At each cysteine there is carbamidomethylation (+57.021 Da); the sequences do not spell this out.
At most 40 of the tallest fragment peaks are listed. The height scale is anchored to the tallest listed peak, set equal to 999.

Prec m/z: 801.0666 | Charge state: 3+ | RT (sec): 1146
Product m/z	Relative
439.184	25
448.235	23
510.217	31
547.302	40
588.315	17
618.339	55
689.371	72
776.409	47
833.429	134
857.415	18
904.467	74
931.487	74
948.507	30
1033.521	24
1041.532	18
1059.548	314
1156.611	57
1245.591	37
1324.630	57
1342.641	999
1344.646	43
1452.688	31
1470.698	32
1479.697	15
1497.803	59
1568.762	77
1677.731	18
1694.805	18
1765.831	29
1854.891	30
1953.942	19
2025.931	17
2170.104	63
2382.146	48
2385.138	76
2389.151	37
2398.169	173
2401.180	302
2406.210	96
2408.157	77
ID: KQIW(+31.99)TLEQPPDEAGSAAVCLR (0.85) / another sequence or form (0.15)
Chemical formula: C103H165N29O35S
Calculated monoisotopic mass: 2400.1744 Da
Cleavages seen: 11 of 20
Species: Mus musculus
Stretches of unproven order: K1-W4, T5-E7, P10-D11, S15-A16, C19-R21
Ions assigned: PPDE internal = 439.184, y3 = 448.235, PPDEA internal = 510.217, y4 = 547.302, b4 = 588.315, y5 = 618.339, y7 = 776.409, y8 = 833.429, y9 = 904.467, b7 = 931.487, y10 = 1033.521, b8-H2O = 1041.532, b8 = 1059.548, b9 = 1156.611, y12 = 1245.591, y13-H2O = 1324.630, y13 = 1342.641, y14-H2O = 1452.688, y14 = 1470.698, b13 = 1568.762, b15-H2O = 1694.805, b16-H2O = 1765.831, b17 = 1854.891, b18 = 1953.942, precursor = 2401.180

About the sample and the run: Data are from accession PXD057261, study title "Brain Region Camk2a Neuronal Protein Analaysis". Source species: Mus musculus. Sample details: extract: BONCAT-labelled protein enrichment (DBCO beads). For digestion, trypsin was used. MS used: timsTOF Pro.